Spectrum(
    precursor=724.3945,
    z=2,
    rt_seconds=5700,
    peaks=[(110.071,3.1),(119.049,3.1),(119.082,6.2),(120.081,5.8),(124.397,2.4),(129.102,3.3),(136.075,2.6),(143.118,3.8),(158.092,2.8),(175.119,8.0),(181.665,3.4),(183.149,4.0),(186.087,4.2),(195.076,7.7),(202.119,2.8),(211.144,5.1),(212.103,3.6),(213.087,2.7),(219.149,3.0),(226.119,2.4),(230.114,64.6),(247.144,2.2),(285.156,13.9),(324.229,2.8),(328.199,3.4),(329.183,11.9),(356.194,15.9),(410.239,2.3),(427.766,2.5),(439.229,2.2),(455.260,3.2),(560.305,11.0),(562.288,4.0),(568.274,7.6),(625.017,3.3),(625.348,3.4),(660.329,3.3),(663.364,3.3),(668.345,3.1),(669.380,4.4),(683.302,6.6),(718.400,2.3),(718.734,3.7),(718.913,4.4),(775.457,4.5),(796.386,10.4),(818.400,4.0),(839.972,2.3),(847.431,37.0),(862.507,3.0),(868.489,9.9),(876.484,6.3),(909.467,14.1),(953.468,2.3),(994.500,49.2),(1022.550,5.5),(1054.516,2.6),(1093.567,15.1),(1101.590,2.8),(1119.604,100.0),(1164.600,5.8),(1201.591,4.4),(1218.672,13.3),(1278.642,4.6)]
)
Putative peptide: TQVPLLLDEYTR
Probability correct: 0.99
Competing matches: -
Mods: none | Elemental formula: C65H106N16O21 | Theoretical neutral mass: 1446.7718 Da | Bonds covered: 9 of 11 | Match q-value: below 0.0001 | Protein: Bifunctional enzyme CysN/CysC (cysNC, P9WNM5) | Taxon: Mycobacterium tuberculosis | Precursor neutral mass: 1446.774 Da
Explained peaks: 1119.60 = y9 | 230.11 = b2 | 909.47 = y7 | 1218.67 = y10 | 329.18 = b3 | 560.31 = y9 2+ | 796.39 = y6 | 175.12 = y1 | 568.27 = y4 | 683.30 = y5 | 1022.55 = y8 | 211.14 = internal PL | 183.15 = internal PL-CO | 212.10 = b2-H2O | 862.51 = b8-H2O | 324.23 = internal PLL | 1101.59 = y9-H2O | 158.09 = y1-NH3 | 202.12 = a2 | 213.09 = b2-NH3 | 136.08 = imm(Y) | 439.23 = y3
Likely co-fragmented peptide: AVNAVFPEEAVFR/2 at m/z 724.88, with 285.16 = b3 | 356.19 = b4 | 455.26 = b5 | 847.43 = y7 | 994.50 = y8 | 1093.57 = y9 | 1164.60 = y10 | 1278.64 = y11

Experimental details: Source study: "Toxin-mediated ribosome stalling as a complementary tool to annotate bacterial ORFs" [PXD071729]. Species: Mycobacterium tuberculosis H37Rv. Proteins were proteolysed with trypsin. The mass spectrometer was Orbitrap Eclipse.